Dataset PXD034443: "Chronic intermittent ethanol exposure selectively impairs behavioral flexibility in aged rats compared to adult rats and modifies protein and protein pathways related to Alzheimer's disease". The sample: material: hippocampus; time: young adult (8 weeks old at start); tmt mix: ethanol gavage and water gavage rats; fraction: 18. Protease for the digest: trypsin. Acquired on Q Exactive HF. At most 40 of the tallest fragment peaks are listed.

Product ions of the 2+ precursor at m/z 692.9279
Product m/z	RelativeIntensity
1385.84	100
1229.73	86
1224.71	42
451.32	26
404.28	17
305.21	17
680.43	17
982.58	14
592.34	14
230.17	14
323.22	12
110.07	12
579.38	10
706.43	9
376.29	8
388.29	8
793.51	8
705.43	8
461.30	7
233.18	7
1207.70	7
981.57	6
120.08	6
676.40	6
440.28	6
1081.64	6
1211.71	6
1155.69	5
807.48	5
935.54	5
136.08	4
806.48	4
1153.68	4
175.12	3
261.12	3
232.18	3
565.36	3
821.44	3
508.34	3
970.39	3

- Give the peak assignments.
  y(1)	451.32
b(1)	404.28
tag ion	305.21
y(3)	680.43
b(3)	592.34
y(2)	579.38
a(1)	376.29
y(4)	793.51
b(4)	705.43
b(2)	461.30
y(6)	981.57
b(5)	806.48

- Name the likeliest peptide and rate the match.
  [+304.2071]-VGMLTQK[+304.2071]
Est. probability: 0.99
Next best: nothing close